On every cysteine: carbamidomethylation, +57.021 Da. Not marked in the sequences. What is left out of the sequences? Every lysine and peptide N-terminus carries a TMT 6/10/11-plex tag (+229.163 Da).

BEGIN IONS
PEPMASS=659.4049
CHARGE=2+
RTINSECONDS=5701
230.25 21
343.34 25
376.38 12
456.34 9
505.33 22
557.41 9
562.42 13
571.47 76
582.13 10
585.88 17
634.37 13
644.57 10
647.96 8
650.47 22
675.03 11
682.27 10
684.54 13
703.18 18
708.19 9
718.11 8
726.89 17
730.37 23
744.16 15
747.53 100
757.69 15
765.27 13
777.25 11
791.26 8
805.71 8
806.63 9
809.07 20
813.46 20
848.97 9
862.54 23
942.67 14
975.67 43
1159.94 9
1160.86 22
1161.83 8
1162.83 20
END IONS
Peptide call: ILDLEEK
Confidence: 99%
Modifications: only the fixed ones; Mass error: -0.4 ppm; Cleavages seen: 6 of 6; Protein: Integrin alpha-4 (Itga4, Q00651); Order taken from the database: none
Interpreted peaks:
* 343.34 = b1
* 376.38 = y1
* 456.34 = b2
* 505.33 = y2
* 571.47 = b3
* 634.37 = y3
* 650.47 = parent-H2O^2+
* 684.54 = b4
* 747.53 = y4
* 813.46 = b5
* 862.54 = y5
* 942.67 = b6
* 975.67 = y6

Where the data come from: Organism(s): Mus musculus. Recorded for this sample: strain: RAW 264.7; material: macrophage cells; extract: streptavidin enrichment of probe-crosslinked proteins. Proteolysis: trypsin. Fragmentation by CID. Fragments were measured at unit resolution, so match them within 0.5 m/z.